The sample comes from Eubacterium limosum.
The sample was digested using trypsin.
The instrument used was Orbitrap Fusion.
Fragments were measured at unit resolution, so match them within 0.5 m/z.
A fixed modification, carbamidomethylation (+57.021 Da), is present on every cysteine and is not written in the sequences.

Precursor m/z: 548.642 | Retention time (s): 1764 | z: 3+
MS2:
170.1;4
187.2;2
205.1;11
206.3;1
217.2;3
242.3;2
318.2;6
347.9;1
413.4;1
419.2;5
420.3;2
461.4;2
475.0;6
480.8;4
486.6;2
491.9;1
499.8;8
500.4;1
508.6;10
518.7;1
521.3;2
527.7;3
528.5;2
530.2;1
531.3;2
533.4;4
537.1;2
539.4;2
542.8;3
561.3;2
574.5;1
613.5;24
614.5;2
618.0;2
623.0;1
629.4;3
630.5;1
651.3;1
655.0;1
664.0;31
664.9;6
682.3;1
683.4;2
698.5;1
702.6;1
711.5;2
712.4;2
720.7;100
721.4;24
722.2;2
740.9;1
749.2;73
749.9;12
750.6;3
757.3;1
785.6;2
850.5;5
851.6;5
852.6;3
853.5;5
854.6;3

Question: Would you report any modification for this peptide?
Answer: Modifications to report: none.

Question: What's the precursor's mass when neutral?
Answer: 1642.904 Da, where the mass equals 3 times (m/z − 1.00728).

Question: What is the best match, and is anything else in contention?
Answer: LKDAGLNFRPITLGE [0.99]

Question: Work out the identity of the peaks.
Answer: [(720.7, "b13²⁺"), (749.2, "b14²⁺"), (664.0, "b12²⁺"), (613.5, "b11²⁺"), (205.1, "y2"), (508.6, "b9²⁺"), (318.2, "y3"), (419.2, "y4"), (629.4, "y6"), (542.8, "parent-H2O³⁺"), (187.2, "y2-H2O"), (630.5, "y6 iso1")]

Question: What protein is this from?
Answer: Iron ABC transporter substrate-binding protein (PTZ04_09190, A0ABT5UNB2), residues 351 to 365 (not unique: other genes encoding it, 2).

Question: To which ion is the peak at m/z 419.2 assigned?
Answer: The ion at m/z 419.2 is y4, corresponding to the last 4 residues (TLGE), charge 1+.